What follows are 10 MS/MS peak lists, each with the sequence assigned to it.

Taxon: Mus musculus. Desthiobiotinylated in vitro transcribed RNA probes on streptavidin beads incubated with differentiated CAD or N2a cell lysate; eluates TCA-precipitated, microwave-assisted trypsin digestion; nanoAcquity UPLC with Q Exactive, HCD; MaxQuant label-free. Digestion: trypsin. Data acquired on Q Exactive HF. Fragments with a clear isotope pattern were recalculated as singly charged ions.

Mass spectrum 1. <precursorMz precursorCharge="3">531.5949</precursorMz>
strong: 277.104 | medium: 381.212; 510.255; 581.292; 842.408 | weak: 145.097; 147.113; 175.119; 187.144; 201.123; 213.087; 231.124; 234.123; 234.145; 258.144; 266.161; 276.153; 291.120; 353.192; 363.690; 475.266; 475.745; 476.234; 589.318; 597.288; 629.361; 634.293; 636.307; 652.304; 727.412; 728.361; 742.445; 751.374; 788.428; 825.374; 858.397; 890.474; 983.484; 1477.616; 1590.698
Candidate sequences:
- KHPDSSVNFAEFSK, 99%
Matched intensity: 31%
Species: Mus musculus
Matched peaks:
| m/z | ion |
|---|---|
| 147.113 | y1 +K |
| 234.145 | y2 +S |
| 381.212 | y3 +F |
| 510.255 | y4 +E |
| 581.292 | y5 +A |
| 728.361 | y6 +F |
| 842.408 | y7 +N |
| 266.161 | b2 +KH |
| 652.304 | b6 |
| 751.374 | b7 +V |
| 825.374 | y7-NH3 |
| 634.293 | b6-H2O |

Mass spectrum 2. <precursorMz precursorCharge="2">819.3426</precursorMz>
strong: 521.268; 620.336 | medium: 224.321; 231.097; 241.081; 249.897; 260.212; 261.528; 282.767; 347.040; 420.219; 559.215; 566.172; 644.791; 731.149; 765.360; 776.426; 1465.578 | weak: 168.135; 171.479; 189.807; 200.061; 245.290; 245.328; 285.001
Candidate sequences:
- EEDDEDEGVVTSTGR, 90%
Matched intensity: 51%
Species: Mus musculus
Matched peaks:
| m/z | ion |
|---|---|
| 420.219 | y4 |
| 521.268 | y5 +T |
| 620.336 | y6 +V |
| 776.426 | y8 +GV |
| 241.081 | b2-H2O |
| 231.097 | a2 |

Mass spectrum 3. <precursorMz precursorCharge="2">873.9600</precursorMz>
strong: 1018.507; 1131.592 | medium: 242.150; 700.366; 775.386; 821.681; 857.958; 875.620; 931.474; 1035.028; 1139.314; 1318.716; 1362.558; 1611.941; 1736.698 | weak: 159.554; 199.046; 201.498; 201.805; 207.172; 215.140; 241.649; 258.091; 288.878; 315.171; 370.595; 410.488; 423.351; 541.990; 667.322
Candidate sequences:
- STLQSVISGVGELDVDK, 90%
Matched intensity: 50%
Species: Mus musculus
Matched peaks:
| m/z | ion |
|---|---|
| 775.386 | y7 |
| 931.474 | y9 +GV |
| 1018.507 | y10 +S |
| 1131.592 | y11 +I |
| 215.140 | int TL |
| 242.150 | int LQ |

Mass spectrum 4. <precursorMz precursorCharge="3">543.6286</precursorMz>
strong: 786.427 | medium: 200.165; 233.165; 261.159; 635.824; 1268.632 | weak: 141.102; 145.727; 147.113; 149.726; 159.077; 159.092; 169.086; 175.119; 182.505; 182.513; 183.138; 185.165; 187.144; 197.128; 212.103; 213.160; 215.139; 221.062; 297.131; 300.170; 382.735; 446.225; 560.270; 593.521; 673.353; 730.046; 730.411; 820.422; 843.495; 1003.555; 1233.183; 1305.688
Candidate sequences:
- GETLETLVLLNPSDK, 90%
Matched intensity: 35%
Species: Mus musculus
Matched peaks:
| m/z | ion |
|---|---|
| 147.113 | y1 +K |
| 446.225 | y4 +PSD |
| 560.270 | y5 +N |
| 673.353 | y6 +L |
| 786.427 | y7 +L |
| 159.077 | a2 |

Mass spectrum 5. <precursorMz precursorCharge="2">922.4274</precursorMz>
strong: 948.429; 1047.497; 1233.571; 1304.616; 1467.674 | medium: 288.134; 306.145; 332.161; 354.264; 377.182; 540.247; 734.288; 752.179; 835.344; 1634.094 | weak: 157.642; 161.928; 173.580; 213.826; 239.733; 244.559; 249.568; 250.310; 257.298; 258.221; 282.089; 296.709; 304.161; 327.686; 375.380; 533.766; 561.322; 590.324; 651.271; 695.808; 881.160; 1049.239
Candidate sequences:
- ASFAYAWVLDETGEER, 99%
Matched intensity: 70%
Species: Mus musculus
Matched peaks:
| m/z | ion |
|---|---|
| 304.161 | y2 +ER |
| 835.344 | y7 |
| 948.429 | y8 +L |
| 1047.497 | y9 +V |
| 1233.571 | y10 +W |
| 1304.616 | y11 +A |
| 1467.674 | y12 +Y |
| 306.145 | b3 +ASF |
| 377.182 | b4 +A |
| 540.247 | b5 +Y |
| 288.134 | b3-H2O |

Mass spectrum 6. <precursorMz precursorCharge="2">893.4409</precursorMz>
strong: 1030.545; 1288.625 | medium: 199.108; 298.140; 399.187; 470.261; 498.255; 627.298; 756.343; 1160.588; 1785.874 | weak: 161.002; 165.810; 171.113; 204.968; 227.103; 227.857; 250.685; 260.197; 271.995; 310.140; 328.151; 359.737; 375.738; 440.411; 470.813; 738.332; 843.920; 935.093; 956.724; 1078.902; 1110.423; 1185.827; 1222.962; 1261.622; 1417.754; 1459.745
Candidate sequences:
- TPEAVEEPAEDTSGIIK, 90%
Matched intensity: 75%
Species: Mus musculus
Matched peaks:
| m/z | ion |
|---|---|
| 260.197 | y2 +IK |
| 1030.545 | y10 |
| 1288.625 | y12 +EE |
| 199.108 | b2 +TP |
| 328.151 | b3 +E |
| 399.187 | b4 +A |
| 498.255 | b5 +V |
| 627.298 | b6 +E |
| 756.343 | b7 +E |
| 310.140 | b3-H2O |
| 738.332 | b7-H2O |
| 171.113 | a2 |
| 470.261 | a5 |
| 1785.874 | p |
| 227.103 | int PE |
| 298.140 | int PEA |

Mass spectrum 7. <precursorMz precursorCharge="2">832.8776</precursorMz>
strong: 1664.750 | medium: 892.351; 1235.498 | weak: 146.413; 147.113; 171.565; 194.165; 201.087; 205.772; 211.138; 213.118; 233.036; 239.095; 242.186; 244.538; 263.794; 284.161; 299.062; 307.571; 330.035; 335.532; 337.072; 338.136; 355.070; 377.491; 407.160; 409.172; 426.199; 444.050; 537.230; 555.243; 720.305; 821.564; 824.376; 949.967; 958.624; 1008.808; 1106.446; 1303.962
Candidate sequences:
- STLKEDVGDEGEEEK, 90%
Matched intensity: 65%
Species: Mus musculus
Matched peaks:
| m/z | ion |
|---|---|
| 147.113 | y1 +K |
| 720.305 | y6 |
| 892.351 | y8 +GD |
| 1106.446 | y10 +DV |
| 1235.498 | y11 +E |
| 284.161 | b3-H2O |
| 824.376 | p-NH3++ |
| 1664.750 | p |

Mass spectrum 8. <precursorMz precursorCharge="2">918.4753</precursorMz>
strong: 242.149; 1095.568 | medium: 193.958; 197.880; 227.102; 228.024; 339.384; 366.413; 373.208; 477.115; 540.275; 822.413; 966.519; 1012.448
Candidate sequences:
- LQLEQEEAELLTYTR, 90%
Matched intensity: 47%
Species: Mus musculus
Matched peaks:
| m/z | ion |
|---|---|
| 540.275 | y4 |
| 966.519 | y8 |
| 1095.568 | y9 +E |
| 242.149 | b2 +LQ |

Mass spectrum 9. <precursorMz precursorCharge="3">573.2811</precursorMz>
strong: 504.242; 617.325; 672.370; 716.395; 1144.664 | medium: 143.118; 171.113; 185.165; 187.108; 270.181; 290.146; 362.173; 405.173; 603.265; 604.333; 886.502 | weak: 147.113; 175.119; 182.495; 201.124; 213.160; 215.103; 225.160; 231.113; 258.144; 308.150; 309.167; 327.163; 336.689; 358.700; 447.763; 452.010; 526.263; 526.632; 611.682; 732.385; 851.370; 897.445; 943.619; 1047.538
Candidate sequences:
- ATRYSYMEVIMPEK, 90%
Matched intensity: 44%
Species: Mus musculus
Matched peaks:
| m/z | ion |
|---|---|
| 147.113 | y1 +K |
| 187.108 | y3++ +PE |
| 504.242 | y4 +M |
| 617.325 | y5 +I |
| 309.167 | y5++ |
| 716.395 | y6 +V |
| 358.700 | y6++ |
| 290.146 | b5++ |
| 258.144 | y2-H2O |
| 185.165 | int VI-CO |
| 213.160 | int VI |

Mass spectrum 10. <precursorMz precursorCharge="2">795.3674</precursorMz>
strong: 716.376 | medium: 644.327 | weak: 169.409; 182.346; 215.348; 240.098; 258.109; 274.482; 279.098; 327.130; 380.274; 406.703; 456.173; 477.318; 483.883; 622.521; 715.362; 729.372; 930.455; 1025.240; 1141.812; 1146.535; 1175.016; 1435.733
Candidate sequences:
- EQSESVNTAPESPSK, 90%
Matched intensity: 21%
Species: Mus musculus
Matched peaks:
| m/z | ion |
|---|---|
| 644.327 | y6 |
| 715.362 | y7 +A |
| 930.455 | y9 +NT |
| 258.109 | b2 +EQ |
| 240.098 | b2-H2O |
| 327.130 | b3-H2O |
| 456.173 | b4-H2O |